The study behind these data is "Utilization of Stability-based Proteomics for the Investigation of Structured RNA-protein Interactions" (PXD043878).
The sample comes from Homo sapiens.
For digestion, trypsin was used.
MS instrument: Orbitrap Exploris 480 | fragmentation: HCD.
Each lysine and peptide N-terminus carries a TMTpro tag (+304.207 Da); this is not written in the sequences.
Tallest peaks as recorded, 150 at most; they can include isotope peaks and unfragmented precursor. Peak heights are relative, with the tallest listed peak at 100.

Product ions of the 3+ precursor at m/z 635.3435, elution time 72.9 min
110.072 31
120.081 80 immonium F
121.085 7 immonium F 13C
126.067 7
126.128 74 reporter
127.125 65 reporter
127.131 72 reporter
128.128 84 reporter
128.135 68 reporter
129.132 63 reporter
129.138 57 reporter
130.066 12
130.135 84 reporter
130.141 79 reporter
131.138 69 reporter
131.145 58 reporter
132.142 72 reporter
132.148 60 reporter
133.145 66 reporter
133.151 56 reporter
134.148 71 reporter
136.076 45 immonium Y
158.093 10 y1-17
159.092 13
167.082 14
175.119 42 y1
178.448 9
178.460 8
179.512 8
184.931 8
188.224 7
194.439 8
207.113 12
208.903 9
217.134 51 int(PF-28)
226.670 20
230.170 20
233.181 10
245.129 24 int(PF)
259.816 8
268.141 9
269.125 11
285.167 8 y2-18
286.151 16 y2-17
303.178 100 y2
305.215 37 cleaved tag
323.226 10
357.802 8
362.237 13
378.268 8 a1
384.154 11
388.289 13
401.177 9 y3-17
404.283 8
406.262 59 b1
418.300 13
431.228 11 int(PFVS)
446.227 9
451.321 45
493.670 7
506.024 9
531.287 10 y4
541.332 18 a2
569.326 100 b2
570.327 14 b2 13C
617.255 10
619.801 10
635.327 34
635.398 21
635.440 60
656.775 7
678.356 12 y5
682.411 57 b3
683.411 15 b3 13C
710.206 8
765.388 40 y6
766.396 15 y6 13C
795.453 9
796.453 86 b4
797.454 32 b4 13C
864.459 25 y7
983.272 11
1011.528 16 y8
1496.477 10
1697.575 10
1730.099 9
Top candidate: TYINPFVSFIDQR 0.70; alternatively TYINPFVSFLDQR 0.25
I/L variants: identical fragment masses.
Neutral mass: 1903.009 Da